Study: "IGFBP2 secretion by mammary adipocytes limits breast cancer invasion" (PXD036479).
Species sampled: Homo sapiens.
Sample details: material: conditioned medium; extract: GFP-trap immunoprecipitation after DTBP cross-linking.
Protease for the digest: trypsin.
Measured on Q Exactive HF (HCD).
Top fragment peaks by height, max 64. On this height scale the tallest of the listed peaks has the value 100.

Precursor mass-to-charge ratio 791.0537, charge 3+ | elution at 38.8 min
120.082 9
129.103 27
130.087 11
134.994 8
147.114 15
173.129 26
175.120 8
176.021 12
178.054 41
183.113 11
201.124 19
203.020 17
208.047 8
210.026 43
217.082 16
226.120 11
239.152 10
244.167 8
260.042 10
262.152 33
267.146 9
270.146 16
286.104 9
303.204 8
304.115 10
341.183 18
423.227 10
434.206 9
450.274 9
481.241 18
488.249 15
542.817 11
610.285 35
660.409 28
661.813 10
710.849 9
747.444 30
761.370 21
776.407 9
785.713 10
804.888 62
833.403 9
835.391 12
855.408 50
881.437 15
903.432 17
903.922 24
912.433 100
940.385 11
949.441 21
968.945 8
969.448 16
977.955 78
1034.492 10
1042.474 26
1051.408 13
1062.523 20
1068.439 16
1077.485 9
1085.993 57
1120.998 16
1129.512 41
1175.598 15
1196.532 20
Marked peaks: {"y(1)+ +K": 147.114, "y(3)+ +FE": 423.227, "y(7)+": 940.385, "y(8)+ +Q": 1068.439, "y(9)+ +K": 1196.532, "y(14)++": 881.437, "b(2)+ +H(ox)L": 267.146, "b(4)+ +VD": 481.241, "b(5)+ +E": 610.285, "b(7)+ +PQ": 835.391, "b(8)+ +N": 949.441, "b(9)+ +L": 1062.523, "b(10)+ +I": 1175.598, "y(1)-H2O+": 129.103, "y(1)-NH3+": 130.087, "y(8)-NH3+": 1051.408, "a(2)+": 239.152, "F immonium": 120.082}
Ranking:
#1 H(ox)LVDEPQNLIKQNC(cam)DQFEK, medium, 70%